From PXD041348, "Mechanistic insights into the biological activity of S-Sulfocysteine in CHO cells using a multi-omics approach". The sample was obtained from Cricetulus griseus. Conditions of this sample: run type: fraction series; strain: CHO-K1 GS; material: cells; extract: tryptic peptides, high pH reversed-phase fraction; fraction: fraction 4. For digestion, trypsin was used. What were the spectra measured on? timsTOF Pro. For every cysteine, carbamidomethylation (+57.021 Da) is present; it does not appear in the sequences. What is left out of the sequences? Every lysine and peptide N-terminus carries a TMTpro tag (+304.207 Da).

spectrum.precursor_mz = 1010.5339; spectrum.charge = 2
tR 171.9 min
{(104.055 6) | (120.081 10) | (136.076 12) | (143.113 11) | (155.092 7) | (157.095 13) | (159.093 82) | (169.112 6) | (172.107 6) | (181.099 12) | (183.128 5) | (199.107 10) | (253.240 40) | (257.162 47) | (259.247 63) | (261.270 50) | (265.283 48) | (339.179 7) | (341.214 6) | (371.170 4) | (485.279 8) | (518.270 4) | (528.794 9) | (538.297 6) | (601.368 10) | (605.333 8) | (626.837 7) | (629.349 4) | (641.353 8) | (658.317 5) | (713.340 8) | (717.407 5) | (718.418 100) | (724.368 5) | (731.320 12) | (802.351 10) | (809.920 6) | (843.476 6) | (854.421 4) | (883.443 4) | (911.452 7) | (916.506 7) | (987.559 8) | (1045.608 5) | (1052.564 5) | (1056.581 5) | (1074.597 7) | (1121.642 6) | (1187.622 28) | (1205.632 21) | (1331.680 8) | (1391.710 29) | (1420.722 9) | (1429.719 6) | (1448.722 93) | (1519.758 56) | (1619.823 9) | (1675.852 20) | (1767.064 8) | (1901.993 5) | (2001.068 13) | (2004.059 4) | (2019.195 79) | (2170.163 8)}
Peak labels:
- imm(M), 104.055
- y2-H2O, 157.095
- imm(W), 159.093
- internal PT, 199.107
- b2, 605.333
- b3, 718.418
- b5, 916.506
- b6, 987.559
- b7-H2O, 1056.581
- b7, 1074.597
- b8-H2O, 1187.622
- b8, 1205.632
- b9, 1391.710
- a10, 1420.722
- b10, 1448.722
- b11, 1519.758
- b13, 1675.852
Top candidate: NWIPTASMWGAVGAVGV
Match confidence: 0.99
Modified residues: only the fixed ones | Formula: C87[13C]7H143N21[15N]2O24S | Explained intensity: 45% | Bond coverage: 10 of 16 | Protein: Cytochrome b-c1 complex subunit 10 (LOC100768142, G3HF90) | Species: Cricetulus griseus | Observed mass: 2019.053 Da | Cleavage: one end was not made by the enzyme | Residues whose order the peaks leave open: N1-W2, P4-T5, V12-G13, A14-V17